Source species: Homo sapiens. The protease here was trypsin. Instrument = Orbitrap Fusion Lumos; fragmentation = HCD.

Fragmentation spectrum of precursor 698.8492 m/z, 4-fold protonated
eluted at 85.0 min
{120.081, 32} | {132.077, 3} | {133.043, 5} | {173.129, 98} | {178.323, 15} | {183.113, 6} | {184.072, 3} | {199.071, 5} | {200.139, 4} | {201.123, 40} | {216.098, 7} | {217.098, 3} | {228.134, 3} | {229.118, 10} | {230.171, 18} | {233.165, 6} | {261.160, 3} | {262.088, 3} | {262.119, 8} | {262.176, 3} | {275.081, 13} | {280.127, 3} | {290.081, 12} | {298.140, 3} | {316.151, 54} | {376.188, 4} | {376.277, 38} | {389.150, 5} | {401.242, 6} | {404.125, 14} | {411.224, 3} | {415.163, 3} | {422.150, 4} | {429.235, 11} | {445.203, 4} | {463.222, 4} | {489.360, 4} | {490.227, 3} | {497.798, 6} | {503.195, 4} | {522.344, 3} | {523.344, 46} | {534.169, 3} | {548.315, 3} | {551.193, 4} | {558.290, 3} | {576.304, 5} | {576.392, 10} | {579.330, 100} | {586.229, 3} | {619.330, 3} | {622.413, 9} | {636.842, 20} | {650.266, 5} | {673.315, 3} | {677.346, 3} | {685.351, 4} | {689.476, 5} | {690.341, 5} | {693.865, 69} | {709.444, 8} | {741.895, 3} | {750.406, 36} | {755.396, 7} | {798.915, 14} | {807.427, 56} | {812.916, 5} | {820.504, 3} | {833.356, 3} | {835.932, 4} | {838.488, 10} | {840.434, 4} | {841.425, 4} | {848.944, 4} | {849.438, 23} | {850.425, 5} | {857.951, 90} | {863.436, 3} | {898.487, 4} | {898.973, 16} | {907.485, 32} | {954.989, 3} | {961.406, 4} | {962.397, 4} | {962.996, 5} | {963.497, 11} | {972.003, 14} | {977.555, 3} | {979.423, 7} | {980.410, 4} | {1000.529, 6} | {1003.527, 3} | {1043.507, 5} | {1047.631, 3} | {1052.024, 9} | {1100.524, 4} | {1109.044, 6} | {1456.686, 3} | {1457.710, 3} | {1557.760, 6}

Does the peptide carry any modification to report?
Yes. The peptide carries the following: carbamidomethylation on C7 and a TMT 6/10/11-plex tag on K21.

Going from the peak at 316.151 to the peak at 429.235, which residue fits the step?
The interval measures 113.084 and matches leucine or isoleucine (L/I), residue mass 113.084.

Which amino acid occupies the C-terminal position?
K, lysine.

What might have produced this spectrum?
SLDLFNC[Carbamidomethyl]EVTNLNDYRESVFK[TMT6plex]
Certainty: 99%

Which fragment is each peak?
* 376.277 = y1
* 523.344 = y2
* 262.176 = y2(2+)
* 622.413 = y3
* 709.444 = y4
* 838.488 = y5
* 497.798 = y6(2+)
* 579.330 = y7(2+)
* 636.842 = y8(2+)
* 693.865 = y9(2+)
* 750.406 = y10(2+)
* 807.427 = y11(2+)
* 857.951 = y12(2+)
* 907.485 = y13(2+)
* 972.003 = y14(2+)
* 1052.024 = y15(2+)
* 1109.044 = y16(2+)
* 201.123 = b2
* 316.151 = b3
* 429.235 = b4
* 576.304 = b5
* 690.341 = b6
* 979.423 = b8
* 977.555 = y6-17
* 685.351 = y9-17(2+)
* 741.895 = y10-17(2+)
* 798.915 = y11-17(2+)
* 848.944 = y12-18(2+)
* 849.438 = y12-17(2+)
* 898.487 = y13-18(2+)
* 898.973 = y13-17(2+)
* 962.996 = y14-18(2+)
* 963.497 = y14-17(2+)
* 1043.507 = y15-17(2+)
* 1100.524 = y16-17(2+)
* 183.113 = b2-18
* 298.140 = b3-18
* 411.224 = b4-18
* 558.290 = b5-18
* 673.315 = b6-17
* 833.356 = b7-17
* 961.406 = b8-18
* 962.397 = b8-17
* 173.129 = a2
* 401.242 = a4
* 200.139 = int(NL-28)
* 216.098 = int(TN)
* 228.134 = int(NL)
* 229.118 = int(LD)
* 233.165 = int(LF-28)
* 261.160 = int(LF)
* 262.088 = int(C[Carbamidomethyl]E-28)
* 262.119 = int(FN)
* 275.081 = int(NC[Carbamidomethyl])
* 290.081 = int(C[Carbamidomethyl]E)
* 376.188 = int(DLF)
* 389.150 = int(C[Carbamidomethyl]EV)
* 404.125 = int(NC[Carbamidomethyl]E)
* 422.150 = int(FNC[Carbamidomethyl])
* 463.222 = int(ESVF)
* 490.227 = int(DLFN)
* 503.195 = int(NC[Carbamidomethyl]EV)
* 551.193 = int(FNC[Carbamidomethyl]E)
* 120.081 = imm(F)
* 133.043 = imm(C(cam))
* 230.171 = whole tag